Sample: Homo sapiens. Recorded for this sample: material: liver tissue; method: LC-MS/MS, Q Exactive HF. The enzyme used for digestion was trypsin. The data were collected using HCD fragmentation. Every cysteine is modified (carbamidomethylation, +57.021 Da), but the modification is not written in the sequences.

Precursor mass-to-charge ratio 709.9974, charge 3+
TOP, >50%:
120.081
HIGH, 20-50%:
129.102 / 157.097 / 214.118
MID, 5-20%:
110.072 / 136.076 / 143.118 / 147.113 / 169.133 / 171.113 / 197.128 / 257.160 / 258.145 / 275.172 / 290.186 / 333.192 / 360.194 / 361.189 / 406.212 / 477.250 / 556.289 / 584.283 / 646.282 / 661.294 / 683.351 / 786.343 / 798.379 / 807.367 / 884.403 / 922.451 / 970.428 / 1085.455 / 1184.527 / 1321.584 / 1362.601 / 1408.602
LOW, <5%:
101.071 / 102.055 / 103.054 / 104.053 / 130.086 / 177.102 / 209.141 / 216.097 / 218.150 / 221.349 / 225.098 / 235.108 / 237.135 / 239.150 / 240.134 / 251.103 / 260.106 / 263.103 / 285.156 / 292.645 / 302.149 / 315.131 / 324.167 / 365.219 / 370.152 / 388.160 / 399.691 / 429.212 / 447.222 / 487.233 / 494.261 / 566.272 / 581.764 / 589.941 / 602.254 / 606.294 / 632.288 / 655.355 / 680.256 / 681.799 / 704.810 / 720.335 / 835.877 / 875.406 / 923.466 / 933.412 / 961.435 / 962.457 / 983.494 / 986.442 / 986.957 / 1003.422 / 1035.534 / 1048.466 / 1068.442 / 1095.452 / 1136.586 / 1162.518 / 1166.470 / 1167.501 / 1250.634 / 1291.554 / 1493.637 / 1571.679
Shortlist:
- [+43.0058]-LGFPVYSHVDYSNEAMQK, confident, 99%
Modified residues: carbamylation on the N-terminus | Calculated mass: 2126.9731 Da | Error: -1.3 ppm | Matched intensity: 77% | Backbone bonds with an ion: 17 of 17 | Protein's organism: Homo sapiens | Precursor neutral mass: 2126.970 Da | Order not shown by the fragments: none
Peaks accounted for: 101.07 (Imm-Q), 102.06 (Imm-E), 104.05 (Imm-M), 110.07 (Imm-H), 120.08 (Imm-F), 129.10 (a1), 130.09 (y1-NH3), 136.08 (Imm-Y), 147.11 (y1), 157.10 (b1), 169.13 (internal PV-CO), 197.13 (internal PV), 209.14 (internal HV-CO), 214.12 (b2), 225.10 (internal SH), 237.14 (internal HV), 251.10 (internal YS), 257.16 (y2-H2O), 258.15 (y2-NH3), 260.11 (internal MQ), 275.17 (y2), 302.15 (internal GFP), 315.13 (internal NEA), 324.17 (internal SHV), 333.19 (a3), 360.19 (internal PVY), 361.19 (b3), 370.15 (internal YSH-H2O), 388.16 (internal YSH), 406.21 (y3), 447.22 (internal PVYS), 477.25 (y4), 487.23 (internal VYSH), 584.28 (internal PVYSH), 589.94 (y15+++), 606.29 (y5), 661.29 (y11++), 683.35 (internal PVYSHV), 704.81 (y12++), 720.34 (y6), 786.34 (y13++), 807.37 (y7), 835.88 (y14++), 875.41 (y15-H2O++), 884.40 (y15++), 970.43 (y8), 986.44 (y17++), 1085.46 (y9), 1167.50 (y10-NH3), 1184.53 (y10), 1321.58 (y11), 1571.68 (y13)